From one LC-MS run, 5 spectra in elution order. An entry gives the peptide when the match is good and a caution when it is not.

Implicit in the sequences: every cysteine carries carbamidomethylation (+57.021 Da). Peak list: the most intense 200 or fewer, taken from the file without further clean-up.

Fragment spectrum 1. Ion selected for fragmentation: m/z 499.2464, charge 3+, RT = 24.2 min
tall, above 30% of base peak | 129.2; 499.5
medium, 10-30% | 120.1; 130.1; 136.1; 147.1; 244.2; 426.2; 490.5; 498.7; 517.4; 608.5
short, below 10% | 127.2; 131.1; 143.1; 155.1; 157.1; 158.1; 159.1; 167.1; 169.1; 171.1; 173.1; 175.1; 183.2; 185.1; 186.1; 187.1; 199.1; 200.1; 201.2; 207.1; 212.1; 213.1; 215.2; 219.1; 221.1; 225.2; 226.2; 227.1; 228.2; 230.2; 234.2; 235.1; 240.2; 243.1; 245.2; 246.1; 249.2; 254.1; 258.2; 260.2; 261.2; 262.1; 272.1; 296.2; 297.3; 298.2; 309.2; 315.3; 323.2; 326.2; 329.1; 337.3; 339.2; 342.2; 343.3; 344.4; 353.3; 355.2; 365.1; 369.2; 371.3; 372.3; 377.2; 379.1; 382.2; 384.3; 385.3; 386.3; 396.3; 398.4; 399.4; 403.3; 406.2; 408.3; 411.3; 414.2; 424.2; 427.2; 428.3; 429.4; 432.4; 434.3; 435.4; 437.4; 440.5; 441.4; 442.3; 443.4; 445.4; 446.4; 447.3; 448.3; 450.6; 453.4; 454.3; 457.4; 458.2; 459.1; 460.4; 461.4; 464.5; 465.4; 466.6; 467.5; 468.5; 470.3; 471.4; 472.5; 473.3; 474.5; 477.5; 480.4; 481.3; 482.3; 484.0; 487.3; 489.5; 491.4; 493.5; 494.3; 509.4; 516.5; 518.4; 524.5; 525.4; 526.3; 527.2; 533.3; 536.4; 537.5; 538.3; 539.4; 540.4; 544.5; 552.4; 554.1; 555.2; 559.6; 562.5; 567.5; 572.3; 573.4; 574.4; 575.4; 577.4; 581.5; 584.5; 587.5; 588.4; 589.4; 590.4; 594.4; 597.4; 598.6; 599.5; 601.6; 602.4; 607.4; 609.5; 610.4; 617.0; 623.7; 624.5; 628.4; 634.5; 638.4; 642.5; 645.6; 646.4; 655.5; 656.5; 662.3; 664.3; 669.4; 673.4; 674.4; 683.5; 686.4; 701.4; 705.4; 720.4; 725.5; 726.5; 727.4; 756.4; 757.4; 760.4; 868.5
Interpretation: EDKAYEDQGSILK
Probability correct: 0.65
Peak identities: 147.1 is y_1, 260.2 is y_2, 460.4 is y_4, 517.4 is y_5, 760.4 is y_7, 129.2 is y_1-H2O, 426.2 is b_7²⁺ or b_4-H2O, 136.1 is imm. Y

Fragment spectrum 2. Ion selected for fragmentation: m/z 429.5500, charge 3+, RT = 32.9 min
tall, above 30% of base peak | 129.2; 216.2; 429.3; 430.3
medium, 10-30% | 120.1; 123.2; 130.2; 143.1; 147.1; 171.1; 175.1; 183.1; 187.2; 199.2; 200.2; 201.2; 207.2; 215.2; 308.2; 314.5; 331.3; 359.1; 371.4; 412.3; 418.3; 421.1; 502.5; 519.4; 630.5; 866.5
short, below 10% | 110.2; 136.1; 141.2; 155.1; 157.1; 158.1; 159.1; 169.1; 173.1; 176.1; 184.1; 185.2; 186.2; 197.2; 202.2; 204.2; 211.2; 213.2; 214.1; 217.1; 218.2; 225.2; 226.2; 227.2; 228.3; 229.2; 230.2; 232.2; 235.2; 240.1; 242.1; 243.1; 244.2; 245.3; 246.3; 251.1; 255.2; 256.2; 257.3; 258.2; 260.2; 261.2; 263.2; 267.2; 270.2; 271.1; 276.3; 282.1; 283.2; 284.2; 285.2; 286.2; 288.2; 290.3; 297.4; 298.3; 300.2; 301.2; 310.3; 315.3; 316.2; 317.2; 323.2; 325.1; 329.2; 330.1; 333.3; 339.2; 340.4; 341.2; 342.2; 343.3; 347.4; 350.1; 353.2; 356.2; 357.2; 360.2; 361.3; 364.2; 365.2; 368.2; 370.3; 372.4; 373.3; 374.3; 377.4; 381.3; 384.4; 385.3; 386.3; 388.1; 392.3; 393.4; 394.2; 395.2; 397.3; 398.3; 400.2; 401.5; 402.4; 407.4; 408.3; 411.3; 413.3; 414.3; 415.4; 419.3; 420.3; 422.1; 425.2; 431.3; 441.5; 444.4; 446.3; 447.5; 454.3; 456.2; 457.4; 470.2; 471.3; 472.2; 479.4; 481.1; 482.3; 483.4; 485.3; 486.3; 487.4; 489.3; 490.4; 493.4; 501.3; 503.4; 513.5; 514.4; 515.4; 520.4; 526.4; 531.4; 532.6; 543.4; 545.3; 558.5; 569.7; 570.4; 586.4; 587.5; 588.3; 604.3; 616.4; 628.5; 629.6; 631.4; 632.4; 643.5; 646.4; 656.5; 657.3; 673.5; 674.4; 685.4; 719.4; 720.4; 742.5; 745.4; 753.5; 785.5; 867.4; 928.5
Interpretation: IGLHFDDENVK
Probability correct: 0.99
Species: Exaiptasia diaphana
Order taken from the database: E8-N9
Peak identities: 147.1 is y_1, 246.3 is y_2, 489.3 is y_4, 604.3 is y_5, 719.4 is y_6, 866.5 is y_7, 502.5 is y_8²⁺, 587.5 is y_10²⁺, 171.1 is b_2, 421.1 is b_4, 129.2 is y_1-H2O, 229.2 is y_2-NH3, 143.1 is a_2, 110.2 is imm. H, 120.1 is imm. F, 422.1 is b_4 M+1, 867.4 is y_7 M+1

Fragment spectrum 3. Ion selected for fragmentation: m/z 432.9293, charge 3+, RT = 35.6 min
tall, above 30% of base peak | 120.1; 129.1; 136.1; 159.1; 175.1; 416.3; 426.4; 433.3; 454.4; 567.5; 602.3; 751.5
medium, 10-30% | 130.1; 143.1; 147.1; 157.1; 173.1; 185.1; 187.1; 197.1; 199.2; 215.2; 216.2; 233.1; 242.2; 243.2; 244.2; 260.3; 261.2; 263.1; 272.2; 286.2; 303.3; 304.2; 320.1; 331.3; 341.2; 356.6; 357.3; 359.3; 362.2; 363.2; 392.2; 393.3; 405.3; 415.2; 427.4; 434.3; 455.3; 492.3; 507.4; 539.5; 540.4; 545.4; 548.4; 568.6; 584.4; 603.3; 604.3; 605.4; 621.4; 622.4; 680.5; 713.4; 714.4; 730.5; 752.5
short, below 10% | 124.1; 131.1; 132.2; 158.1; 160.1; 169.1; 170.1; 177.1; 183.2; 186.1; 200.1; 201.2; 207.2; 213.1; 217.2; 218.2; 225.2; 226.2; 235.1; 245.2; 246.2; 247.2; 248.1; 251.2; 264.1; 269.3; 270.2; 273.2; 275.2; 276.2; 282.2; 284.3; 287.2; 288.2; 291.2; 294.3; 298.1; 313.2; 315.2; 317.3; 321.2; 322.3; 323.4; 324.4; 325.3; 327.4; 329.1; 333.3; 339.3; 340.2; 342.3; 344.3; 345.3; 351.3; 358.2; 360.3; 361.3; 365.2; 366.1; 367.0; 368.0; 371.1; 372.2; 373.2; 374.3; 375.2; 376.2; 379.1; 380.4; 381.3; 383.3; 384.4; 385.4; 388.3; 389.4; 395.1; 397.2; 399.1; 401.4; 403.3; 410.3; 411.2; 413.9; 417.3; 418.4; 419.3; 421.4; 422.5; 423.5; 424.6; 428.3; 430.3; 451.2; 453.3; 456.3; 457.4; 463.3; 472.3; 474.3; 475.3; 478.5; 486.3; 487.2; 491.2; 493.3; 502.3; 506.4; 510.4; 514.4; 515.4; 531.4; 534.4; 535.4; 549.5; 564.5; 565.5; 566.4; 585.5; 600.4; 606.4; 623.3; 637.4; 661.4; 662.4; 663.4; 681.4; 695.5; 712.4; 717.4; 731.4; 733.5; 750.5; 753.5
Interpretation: RLALLQGELQR
Probability correct: 0.99
Species: Exaiptasia diaphana
Order taken from the database: R1-L2
Peak identities: 175.1 is y_1, 303.3 is y_2, 416.3 is y_3, 545.4 is y_4, 602.3 is y_5, 730.5 is y_6, 270.2 is b_2, 341.2 is b_3, 454.4 is b_4, 567.5 is b_5, 695.5 is b_6, 157.1 is y_1-H2O, 129.1 is a_1, 242.2 is a_2, 417.3 is y_3 M+1, 455.3 is b_4 M+1, 568.6 is b_5 M+1, 603.3 is y_5 M+1, 731.4 is y_6 M+1

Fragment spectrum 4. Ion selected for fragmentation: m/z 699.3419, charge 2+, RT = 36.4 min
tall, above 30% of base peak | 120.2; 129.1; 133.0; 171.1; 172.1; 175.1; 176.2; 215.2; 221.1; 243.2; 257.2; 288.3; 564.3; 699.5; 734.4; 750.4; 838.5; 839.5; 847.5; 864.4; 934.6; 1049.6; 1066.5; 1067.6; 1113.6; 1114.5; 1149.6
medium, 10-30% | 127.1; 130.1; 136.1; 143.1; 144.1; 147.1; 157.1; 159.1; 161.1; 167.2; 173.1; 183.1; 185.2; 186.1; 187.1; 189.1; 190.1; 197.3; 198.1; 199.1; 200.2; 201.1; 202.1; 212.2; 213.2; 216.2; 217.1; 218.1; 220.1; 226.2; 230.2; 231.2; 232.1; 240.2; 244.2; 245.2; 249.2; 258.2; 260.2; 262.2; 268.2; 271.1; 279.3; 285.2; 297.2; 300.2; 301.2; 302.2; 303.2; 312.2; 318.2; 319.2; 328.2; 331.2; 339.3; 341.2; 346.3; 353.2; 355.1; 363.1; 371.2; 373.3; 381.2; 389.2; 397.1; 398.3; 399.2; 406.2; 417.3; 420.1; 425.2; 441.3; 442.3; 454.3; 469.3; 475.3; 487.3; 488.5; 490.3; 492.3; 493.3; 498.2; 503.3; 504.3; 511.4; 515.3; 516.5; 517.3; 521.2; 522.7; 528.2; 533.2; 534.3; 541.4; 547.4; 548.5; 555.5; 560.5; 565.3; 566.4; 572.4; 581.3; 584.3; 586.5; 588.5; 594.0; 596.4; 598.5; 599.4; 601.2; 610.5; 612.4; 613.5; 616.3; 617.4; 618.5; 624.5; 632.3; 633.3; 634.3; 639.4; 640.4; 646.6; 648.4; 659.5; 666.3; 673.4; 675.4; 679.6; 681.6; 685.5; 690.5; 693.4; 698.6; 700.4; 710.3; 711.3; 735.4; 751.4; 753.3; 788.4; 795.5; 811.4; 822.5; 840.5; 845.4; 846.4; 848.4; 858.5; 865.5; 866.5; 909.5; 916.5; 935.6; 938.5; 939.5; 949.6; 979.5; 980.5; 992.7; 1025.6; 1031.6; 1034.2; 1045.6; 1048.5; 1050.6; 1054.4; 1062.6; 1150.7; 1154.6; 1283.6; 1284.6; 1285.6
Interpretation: FTSQSLTEDELK
Probability correct: 0.99
Species: Exaiptasia diaphana
Order taken from the database: F1-T2
Peak identities: 147.1 is y_1, 260.2 is y_2, 389.2 is y_3, 504.3 is y_4, 633.3 is y_5, 734.4 is y_6, 847.5 is y_7, 934.6 is y_8, 1062.6 is y_9, 1149.6 is y_10, 249.2 is b_2, 129.1 is y_1-H2O, 231.2 is b_2-H2O, 318.2 is b_3-H2O, 533.2 is b_5-H2O, 534.3 is b_5-NH3, 221.1 is a_2, 690.5 is parent-H2O²⁺, 735.4 is y_6 M+1, 848.4 is y_7 M+1, 935.6 is y_8 M+1, 1150.7 is y_10 M+1

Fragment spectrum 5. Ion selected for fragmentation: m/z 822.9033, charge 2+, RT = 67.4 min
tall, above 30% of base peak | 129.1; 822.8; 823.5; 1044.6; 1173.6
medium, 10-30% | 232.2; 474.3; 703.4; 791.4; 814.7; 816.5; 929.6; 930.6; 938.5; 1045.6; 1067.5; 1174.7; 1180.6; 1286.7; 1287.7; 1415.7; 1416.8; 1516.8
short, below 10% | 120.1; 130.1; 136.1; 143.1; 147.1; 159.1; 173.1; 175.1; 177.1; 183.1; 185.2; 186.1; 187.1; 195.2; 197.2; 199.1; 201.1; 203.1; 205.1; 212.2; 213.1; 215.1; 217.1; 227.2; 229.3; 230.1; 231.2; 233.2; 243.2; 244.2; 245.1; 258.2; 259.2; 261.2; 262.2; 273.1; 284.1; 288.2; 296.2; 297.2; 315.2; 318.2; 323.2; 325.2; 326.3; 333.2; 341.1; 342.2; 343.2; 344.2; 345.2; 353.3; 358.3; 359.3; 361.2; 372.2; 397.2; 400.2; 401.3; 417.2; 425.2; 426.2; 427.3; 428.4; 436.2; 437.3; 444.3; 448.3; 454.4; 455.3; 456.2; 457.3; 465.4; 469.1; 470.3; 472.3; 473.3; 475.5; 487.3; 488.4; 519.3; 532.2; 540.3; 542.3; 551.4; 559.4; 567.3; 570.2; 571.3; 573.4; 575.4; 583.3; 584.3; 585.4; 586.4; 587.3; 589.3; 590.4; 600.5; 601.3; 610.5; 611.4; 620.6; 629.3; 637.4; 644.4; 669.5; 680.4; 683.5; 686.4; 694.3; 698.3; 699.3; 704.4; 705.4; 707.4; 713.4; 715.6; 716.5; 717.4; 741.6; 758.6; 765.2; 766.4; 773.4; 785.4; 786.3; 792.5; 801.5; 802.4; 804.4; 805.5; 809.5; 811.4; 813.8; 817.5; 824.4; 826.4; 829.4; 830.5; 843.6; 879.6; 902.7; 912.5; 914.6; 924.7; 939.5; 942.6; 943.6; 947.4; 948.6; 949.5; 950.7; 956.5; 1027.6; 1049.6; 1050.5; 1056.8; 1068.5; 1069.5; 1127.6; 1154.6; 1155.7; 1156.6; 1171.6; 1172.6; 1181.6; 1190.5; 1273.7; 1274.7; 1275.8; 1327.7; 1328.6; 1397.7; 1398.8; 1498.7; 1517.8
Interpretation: GFIFLEFSNAADASR
Probability correct: 0.99
Species: Exaiptasia diaphana
Order taken from the database: G1-F2
Peak identities: 175.1 is y_1, 262.2 is y_2, 333.2 is y_3, 448.3 is y_4, 519.3 is y_5, 590.4 is y_6, 704.4 is y_7, 791.4 is y_8, 938.5 is y_9, 1067.5 is y_10, 1180.6 is y_11, 1327.7 is y_12, 205.1 is b_2, 318.2 is b_3, 465.4 is b_4, 707.4 is b_6, 315.2 is y_3-H2O, 686.4 is y_7-H2O, 773.4 is y_8-H2O, 1049.6 is y_10-H2O, 177.1 is a_2, 437.3 is a_4, 813.8 is parent-H2O²⁺, 120.1 is imm. F, 705.4 is y_7 M+1, 792.5 is y_8 M+1, 939.5 is y_9 M+1, 1068.5 is y_10 M+1, 1181.6 is y_11 M+1, 1328.6 is y_12 M+1

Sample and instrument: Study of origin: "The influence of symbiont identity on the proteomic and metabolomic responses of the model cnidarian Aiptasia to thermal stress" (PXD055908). Species of origin: Exaiptasia diaphana. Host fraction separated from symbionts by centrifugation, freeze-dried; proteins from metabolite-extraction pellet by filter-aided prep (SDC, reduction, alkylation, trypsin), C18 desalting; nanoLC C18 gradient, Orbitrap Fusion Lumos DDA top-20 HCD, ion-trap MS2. The sample: material: host tissue fraction (symbionts removed). Protein digestion was performed with trypsin. Spectra were recorded on Orbitrap Fusion Lumos using HCD fragmentation. Expect fragment mass errors of up to 0.5 m/z.